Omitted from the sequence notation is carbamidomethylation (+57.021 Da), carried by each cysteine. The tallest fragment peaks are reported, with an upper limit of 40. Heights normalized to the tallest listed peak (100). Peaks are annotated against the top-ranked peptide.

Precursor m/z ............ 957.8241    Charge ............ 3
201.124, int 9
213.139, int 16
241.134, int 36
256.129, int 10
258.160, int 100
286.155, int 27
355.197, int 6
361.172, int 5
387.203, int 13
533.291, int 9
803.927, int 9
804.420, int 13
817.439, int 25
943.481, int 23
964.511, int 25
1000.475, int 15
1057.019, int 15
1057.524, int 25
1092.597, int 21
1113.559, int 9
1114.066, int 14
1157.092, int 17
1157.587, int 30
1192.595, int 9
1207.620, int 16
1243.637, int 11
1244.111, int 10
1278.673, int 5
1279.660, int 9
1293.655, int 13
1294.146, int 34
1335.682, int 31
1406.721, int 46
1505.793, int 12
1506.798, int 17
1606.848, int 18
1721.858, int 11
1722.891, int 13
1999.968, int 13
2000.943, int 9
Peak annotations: 533.291 y4; 817.439 y7 +GNI; 964.511 y8 +F; 1092.597 y9 +K; 1207.620 y10 +D; 1278.673 y11 +A; 1335.682 y12 +G; 1406.721 y13 +A; 1505.793 y14 +V; 1606.848 y15 +T; 803.927 y15++; 1721.858 y16 +D; 1999.968 y18 +DY; 1000.475 y18++; 1057.019 y19++ +L; 1157.092 y21++ +SL; 1192.595 y22++ +A; 1293.655 y24++ +TT; 286.155 b2 +WV; 387.203 b3 +T; 1113.559 b21++; 258.160 a2; 201.124 int VT; 361.172 int TTAS; 1057.524 y19++ 13C; 1114.066 b21++ 13C; 1157.587 y21++ 13C; 1294.146 y24++ 13C; 1506.798 y14 13C
What it could be: {"WVTTASLLDYDTVAGADKFGNICVVR": "99%"}
Mods: only the fixed ones
Explained intensity: 79%
Backbone bonds with an ion: 18 of 25
Protein's organism: Mus musculus
Neutral mass: 2870.450 Da
Order not fixed by the main ion series: W1-V2, S6-L7, D9-Y10, G20-N21, C23-R26

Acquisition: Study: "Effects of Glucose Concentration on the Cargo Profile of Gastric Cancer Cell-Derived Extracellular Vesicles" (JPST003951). Source organism: Mus musculus. Sample conditions: strain: GAN-KP gastric cancer cells; material: extracellular vesicles from conditioned medium. Proteolytic enzyme: trypsin. Source instrument: Q Exactive.